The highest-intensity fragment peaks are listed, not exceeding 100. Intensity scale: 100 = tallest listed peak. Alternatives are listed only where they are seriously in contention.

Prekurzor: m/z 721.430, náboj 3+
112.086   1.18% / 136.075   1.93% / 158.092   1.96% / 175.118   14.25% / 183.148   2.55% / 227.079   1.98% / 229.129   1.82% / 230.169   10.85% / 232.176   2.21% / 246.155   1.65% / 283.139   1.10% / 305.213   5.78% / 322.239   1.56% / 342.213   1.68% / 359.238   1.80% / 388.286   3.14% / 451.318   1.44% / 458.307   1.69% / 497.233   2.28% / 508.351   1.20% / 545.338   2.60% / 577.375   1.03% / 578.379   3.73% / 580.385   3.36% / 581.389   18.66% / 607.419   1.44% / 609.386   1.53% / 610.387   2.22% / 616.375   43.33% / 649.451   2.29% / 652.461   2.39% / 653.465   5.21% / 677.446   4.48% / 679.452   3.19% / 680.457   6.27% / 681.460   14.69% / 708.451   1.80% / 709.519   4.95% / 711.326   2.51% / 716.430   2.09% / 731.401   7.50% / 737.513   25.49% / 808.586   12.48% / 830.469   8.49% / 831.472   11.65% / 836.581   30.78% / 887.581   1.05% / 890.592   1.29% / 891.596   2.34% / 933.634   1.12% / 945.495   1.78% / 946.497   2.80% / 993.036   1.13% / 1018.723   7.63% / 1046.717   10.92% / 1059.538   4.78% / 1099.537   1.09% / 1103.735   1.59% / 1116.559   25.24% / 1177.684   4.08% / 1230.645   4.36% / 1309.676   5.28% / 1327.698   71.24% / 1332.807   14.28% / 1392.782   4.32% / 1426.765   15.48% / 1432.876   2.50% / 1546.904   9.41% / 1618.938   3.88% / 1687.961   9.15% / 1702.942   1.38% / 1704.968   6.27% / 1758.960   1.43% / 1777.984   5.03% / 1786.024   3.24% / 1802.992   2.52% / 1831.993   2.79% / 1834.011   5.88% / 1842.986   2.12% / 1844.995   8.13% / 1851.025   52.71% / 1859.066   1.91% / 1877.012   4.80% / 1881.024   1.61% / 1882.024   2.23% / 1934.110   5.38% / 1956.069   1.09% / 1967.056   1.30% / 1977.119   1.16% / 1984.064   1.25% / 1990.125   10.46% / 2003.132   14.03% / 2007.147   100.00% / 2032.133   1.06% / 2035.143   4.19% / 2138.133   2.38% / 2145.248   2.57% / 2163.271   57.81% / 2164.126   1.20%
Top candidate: [TMTpro]-K[TMTpro]VPIGNDVDASVLAR
How sure: high
Share of listed intensity explained: 33%
Backbone bonds with an ion: 14 of 14
Measured neutral mass: 2161.268 Da
Order not shown by the fragments: none
Assigned peaks:
175.12,y1
246.16,y2
359.24,y3
458.31,y4
545.34,y5
616.38,y6
731.40,y7
830.47,y8
945.50,y9
1059.54,y10
1116.56,y11
737.51,b1
836.58,b2
933.63,b3
1046.72,b4
1103.74,b5
1332.81,b7
1546.90,b9
1704.97,b11
158.09,y1-NH3
229.13,y2-NH3
342.21,y3-NH3
1099.54,y11-NH3
1309.68,y13-NH3
1786.02,b12-H2O
709.52,a1
808.59,a2
1018.72,a4
497.23,int PIGND
112.09,Imm-R-NH3
305.21,whole tag

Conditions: The proteins underwent trypsin digestion. The data come from Orbitrap Exploris 480. The peak lists were processed by MaxQuant, which moves fragments of known charge to their 1+ m/z.